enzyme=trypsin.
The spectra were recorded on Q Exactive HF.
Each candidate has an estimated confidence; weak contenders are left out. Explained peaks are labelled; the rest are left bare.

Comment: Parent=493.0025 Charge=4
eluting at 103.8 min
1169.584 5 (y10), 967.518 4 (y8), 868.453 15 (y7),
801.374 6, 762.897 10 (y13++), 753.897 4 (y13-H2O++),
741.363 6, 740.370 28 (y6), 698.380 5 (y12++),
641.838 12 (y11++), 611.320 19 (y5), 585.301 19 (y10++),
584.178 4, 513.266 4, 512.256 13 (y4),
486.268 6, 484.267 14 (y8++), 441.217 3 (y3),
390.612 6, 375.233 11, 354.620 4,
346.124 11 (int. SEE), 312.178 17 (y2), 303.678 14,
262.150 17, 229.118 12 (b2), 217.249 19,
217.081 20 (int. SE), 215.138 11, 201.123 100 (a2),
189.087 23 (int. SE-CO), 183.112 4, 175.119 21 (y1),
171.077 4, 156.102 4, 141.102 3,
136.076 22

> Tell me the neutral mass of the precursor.
1967.981 Da, calculated as (m/z − 1.00728) × 4.

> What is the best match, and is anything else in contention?
1) DLSEELLSDVKEVAEHR [0.99]